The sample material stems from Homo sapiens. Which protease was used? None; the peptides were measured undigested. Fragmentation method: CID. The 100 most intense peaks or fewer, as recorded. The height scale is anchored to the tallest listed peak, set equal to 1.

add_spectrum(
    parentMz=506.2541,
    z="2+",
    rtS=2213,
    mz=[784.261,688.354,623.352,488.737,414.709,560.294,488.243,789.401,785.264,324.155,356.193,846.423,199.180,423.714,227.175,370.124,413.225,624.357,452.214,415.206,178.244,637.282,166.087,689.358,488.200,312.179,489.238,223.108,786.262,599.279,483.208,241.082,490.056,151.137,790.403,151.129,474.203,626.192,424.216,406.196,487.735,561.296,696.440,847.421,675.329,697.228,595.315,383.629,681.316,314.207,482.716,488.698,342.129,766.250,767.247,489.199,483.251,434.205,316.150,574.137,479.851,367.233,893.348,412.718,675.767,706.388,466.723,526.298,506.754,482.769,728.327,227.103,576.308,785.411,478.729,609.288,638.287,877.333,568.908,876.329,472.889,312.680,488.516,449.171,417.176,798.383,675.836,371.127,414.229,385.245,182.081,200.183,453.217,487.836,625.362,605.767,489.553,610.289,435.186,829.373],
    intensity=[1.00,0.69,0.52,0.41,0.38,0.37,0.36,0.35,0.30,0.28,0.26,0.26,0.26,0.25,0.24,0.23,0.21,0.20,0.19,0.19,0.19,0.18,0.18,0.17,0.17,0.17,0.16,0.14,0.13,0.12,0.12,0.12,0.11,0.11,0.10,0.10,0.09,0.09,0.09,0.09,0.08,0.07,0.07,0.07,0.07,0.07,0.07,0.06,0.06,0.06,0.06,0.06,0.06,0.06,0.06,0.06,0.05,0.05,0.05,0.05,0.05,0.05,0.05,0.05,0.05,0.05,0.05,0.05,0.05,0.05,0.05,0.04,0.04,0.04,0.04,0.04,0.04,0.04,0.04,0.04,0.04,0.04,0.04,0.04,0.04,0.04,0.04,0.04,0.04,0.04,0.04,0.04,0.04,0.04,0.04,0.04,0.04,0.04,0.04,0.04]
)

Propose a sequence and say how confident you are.
GRQAFQTGF
Match confidence: 0.99

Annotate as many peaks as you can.
y1+ (166.087); y2+ (223.108); y3+ (324.155); b4+ (413.225); b4+ isotope (414.229); b8-H2O++ (414.709); b8++ (423.714); b8++ isotope (424.216); y4-H2O+ (434.205); y4-NH3+ (435.186); y4+ (452.214); y4+ isotope (453.217); b5+ (560.294); b5+ isotope (561.296); y5+ (599.279); b6+ (688.354); b6+ isotope (689.358); b7+ (789.401); b7+ isotope (790.403); y7+ (798.383); b8+ (846.423); b8+ isotope (847.421)

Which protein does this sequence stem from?
GTPase IMAP family member 8 (GIMAP8, Q8ND71), residues 269 to 277.

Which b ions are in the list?
b4, b5, b6, b7 and b8.